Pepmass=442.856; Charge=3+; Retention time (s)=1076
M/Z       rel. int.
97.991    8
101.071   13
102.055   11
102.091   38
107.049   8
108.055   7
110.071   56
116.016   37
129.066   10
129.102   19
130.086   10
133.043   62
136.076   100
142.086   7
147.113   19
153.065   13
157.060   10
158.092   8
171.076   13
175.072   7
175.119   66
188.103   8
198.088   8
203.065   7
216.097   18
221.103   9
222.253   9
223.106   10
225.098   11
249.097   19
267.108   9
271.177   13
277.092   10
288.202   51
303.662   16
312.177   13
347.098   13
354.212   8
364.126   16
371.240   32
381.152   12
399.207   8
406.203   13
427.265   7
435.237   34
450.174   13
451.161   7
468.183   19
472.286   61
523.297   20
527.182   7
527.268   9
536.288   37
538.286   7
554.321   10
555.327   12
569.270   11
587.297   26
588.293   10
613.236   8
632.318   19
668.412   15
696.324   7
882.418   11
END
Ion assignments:
- y1, 175.12
- y2, 288.20
- y3, 435.24
- y4, 536.29
- y5, 696.32
- b3, 381.15
- b4, 468.18
- y1-NH3, 158.09
- y2-NH3, 271.18
- y3-CH4SO, 371.24
- y4-CH4SO, 472.29
- y5-CH4SO, 632.32
- y7-CH4SO, 882.42
- b3-NH3, 364.13
- b4-H2O, 450.17
- b4-NH3, 451.16
- b5-H2O, 613.24
- a2, 216.10
- Imm-E, 102.06
- Imm-H, 110.07
- Imm-C(cam), 133.04
- Imm-Y, 136.08
Match: NEHSYC(+57.02)TM(+15.99)IR - 0.99
Chemical formula: C53H83N17O19S2
Bond coverage: 7 of 9
From protein: Small ribosomal subunit protein mS39 (PTCD3, Q96EY7)

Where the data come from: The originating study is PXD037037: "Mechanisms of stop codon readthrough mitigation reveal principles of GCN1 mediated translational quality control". The study covers Caenorhabditis elegans and Homo sapiens. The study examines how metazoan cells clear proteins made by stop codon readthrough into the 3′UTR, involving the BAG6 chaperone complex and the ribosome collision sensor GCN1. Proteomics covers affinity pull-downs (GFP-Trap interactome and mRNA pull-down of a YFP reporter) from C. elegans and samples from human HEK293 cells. Digestion enzyme: trypsin. The mass spectrometer used was Q Exactive HF, with HCD as the fragmentation method.